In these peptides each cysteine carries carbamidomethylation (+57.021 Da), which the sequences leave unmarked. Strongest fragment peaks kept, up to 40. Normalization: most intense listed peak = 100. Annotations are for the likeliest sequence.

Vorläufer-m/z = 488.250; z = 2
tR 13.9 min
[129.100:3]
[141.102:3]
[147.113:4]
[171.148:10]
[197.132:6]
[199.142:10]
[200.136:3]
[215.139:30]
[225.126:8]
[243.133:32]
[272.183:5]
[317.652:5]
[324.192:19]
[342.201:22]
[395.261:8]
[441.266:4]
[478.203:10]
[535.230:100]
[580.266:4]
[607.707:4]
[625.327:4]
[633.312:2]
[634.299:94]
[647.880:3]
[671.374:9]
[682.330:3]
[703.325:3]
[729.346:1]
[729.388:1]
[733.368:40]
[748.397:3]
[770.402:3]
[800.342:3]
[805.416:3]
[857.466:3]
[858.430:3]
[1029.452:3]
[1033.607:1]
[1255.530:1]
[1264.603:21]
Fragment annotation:
m/z 478.203: y4
m/z 535.230: y5 +G
m/z 634.299: y6 +V
m/z 317.652: y6(2+)
m/z 733.368: y7 +V
m/z 243.133: b2 +EL
m/z 342.201: b3 +V
m/z 441.266: b4 +V
m/z 225.126: b2-H2O
m/z 324.192: b3-H2O
m/z 215.139: a2
m/z 171.148: internal-VV-CO
m/z 199.142: internal-VV
Best match: ELVVGGMDR - very strong
Modifications: none
Theoretical neutral mass: 974.4855 Da
Intensity explained: 79%
Backbone bonds with an ion: 4 of 8
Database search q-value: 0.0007
Precursor neutral mass: 974.485 Da
Order taken from the database: E1-L2, G6-R9

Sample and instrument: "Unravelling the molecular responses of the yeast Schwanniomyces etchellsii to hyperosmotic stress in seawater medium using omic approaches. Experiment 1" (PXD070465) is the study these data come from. Recorded for this sample: organism: Schwanniomyces etchellsii; strain: CECT 11406; material: yeast cells. Proteins were digested with trypsin. Instrument = TripleTOF 6600+.